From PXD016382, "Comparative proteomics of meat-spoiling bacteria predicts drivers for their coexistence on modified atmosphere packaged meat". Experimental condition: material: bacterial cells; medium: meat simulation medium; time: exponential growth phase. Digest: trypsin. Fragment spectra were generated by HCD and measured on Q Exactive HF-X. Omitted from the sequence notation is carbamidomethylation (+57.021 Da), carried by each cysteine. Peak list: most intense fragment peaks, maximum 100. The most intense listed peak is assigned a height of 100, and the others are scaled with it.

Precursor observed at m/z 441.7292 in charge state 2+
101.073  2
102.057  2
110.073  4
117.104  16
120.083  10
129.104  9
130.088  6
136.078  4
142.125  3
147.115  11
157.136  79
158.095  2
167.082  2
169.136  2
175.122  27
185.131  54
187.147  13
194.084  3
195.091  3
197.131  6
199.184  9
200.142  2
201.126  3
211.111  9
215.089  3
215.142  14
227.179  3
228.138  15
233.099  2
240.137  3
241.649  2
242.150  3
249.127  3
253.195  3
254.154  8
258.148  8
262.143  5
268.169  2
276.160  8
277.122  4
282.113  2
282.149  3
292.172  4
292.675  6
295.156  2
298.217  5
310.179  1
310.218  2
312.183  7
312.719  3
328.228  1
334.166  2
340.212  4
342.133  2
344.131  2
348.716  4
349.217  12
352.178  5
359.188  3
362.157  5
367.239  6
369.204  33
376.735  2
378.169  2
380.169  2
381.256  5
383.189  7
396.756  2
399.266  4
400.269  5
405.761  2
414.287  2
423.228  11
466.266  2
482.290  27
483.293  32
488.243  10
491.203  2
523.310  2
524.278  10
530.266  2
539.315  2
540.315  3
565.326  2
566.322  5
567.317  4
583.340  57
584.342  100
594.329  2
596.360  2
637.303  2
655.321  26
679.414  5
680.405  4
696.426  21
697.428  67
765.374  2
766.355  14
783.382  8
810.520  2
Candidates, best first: {"VQMTFEK": "99%"}
PTMs: none | Elemental formula: C39H63N9O12S | Share of listed intensity explained: 17% | Backbone bonds with an ion: 6 of 6 | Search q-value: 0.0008 | Precursor neutral mass: 881.444 Da
Matched peaks:
- 147.12: y1
- 276.16: y2
- 423.23: y3
- 524.28: y4
- 655.32: y5
- 783.38: y6
- 228.14: b2
- 129.10: y1-H2O
- 130.09: y1-NH3
- 258.15: y2-H2O
- 765.37: y6-H2O
- 766.36: y6-NH3
- 383.19: y6-H2O++
- 211.11: b2-NH3
- 200.14: a2
- 101.07: immonium Q
- 102.06: immonium E
- 120.08: immonium F
Further peaks fit a co-eluting peptide: ALITIGHR (2+), giving y1 175.12, b2 185.13, b3 298.22, y2 312.18, y3 369.20, b4 399.27, y4 482.29, y5 583.34, y6 696.43